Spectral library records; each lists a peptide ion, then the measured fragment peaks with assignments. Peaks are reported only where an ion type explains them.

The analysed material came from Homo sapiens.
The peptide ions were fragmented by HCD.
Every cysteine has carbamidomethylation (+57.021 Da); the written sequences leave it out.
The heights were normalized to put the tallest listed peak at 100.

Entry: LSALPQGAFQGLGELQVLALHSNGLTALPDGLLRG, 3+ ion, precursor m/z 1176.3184
-----
1818.048  15.4 y18
1704.933  22.6 y17
1633.926  12.9 y16
1571.854  31.9 y31(2+)
1520.818  31.9 y15
1503.817  10.0 y15-NH3
1459.327  16.7 y29(2+)
1430.801  10.7 y28(2+)
1395.266  25.4 y27(2+)
1386.783  10.9 y27-NH3(2+)
1383.766  8.7 y14
1321.759  17.7 y26(2+)
1313.241  16.3 y26-NH3(2+)
1258.199  29.7 b25(2+)
1257.722  17.3 y25(2+)
1172.650  21.6 y23(2+)
1144.137  6.5 y22(2+)
1125.674  14.3 y11
909.522  10.3 y18(2+)
852.980  8.2 y17(2+)
629.308  19.8 PQGAFQ internal
501.247  15.5 PQGAF internal
458.307  60.7 y4
385.245  9.1 b4
357.249  20.8 a4
354.178  28.3 PQGA internal
283.140  24.7 PQG internal
276.134  12.5 FQ internal
272.160  50.7 b3
254.150  100.0 b3-H2O
226.118  34.2 PQ internal
201.123  11.1 b2
198.124  10.4 PQ-CO internal
183.112  29.8 b2-H2O
-----
ID confidence: 0.98

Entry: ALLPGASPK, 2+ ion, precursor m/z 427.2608
-----
669.393  17.7 y7
651.384  3.9 y7-H2O
556.309  100.0 y6
538.299  11.3 y6-H2O
459.255  13.3 y5
410.204  2.7 PGASP internal
402.235  2.1 y4
335.201  4.3 y7(2+)
331.196  6.1 y3
313.187  1.7 y3-H2O
313.151  10.7 PGAS internal
298.212  2.5 b3
278.658  29.4 y6(2+)
244.166  18.4 y2
226.155  4.7 y2-H2O
226.120  3.5 PGA internal
185.128  42.6 b2
157.134  36.3 a2
155.081  3.1 PG internal
147.113  2.6 y1
129.102  3.3 y1-H2O
-----
ID confidence: 0.99